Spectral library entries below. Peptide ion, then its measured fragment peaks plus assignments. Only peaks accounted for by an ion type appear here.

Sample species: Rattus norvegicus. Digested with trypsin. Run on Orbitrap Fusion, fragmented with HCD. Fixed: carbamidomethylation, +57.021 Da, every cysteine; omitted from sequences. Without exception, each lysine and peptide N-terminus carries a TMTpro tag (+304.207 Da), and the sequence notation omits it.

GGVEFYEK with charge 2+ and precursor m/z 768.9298
305.214,100 "intact tag"|362.236,16 "b1"|419.257,17 "b2"|
451.319,43 "y1"|490.330,16 "a3"|518.325,21 "b3"|
580.362,17 "y2"|647.367,48 "b4"|743.425,21 "y3"|
766.441,10 "a5"|794.436,20 "b5"|890.493,15 "y4"|
929.503,9 "a6"|957.497,16 "b6"|1019.534,8 "y5"|
1086.539,16 "b7"
P(correct): 99%

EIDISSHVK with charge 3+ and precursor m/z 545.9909
197.103,9 "internal-SH-CO"|201.123,5 "internal-IS"|209.140,11 "internal-HV-CO"|
225.098,13 "internal-SH"|237.135,8 "internal-HV"|305.214,25 "intact tag"|
312.130,7 "internal-SSH"|324.167,4 "internal-SHV"|344.227,24 "y3++"|
387.743,4 "y4++"|406.262,7 "a1"|434.257,32 "b1"|
451.320,100 "y1"|487.802,5 "y6++"|534.786,6 "b7-H2O++"|
550.388,66 "y2"|662.368,96 "b3"|687.447,12 "y3"|
774.480,6 "y4"|775.452,19 "b4"|844.473,11 "b5-H2O"|
861.511,7 "y5"|862.484,17 "b5"|931.506,21 "b6-H2O"|
949.516,21 "b6"
P(correct): 99%

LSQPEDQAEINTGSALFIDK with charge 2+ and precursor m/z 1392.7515
305.214,48 "intact tag"|342.129,8 "internal-PED"|390.303,29 "a1"|
418.298,73 "b1"|451.320,100 "y1"|470.188,13 "internal-QPED"|
487.320,7 "b2-H2O"|505.330,54 "b2"|541.225,7 "internal-PEDQA"|
566.347,48 "y2"|605.394,26 "a3"|615.378,28 "b3-H2O"|
633.389,91 "b3"|670.268,9 "internal-PEDQAE"|679.430,28 "y3"|
826.499,32 "y4"|859.484,13 "b5"|939.582,14 "y5"|
974.510,30 "b6"|1010.617,6 "y6"|1097.653,5 "y7"|
1102.568,12 "b7"|1154.674,10 "y8"|1173.606,10 "b8"|
1255.718,7 "y9"|1302.648,9 "b9"|1303.652,12 "b9 M+1"|
1369.765,7 "y10"
P(correct): 99%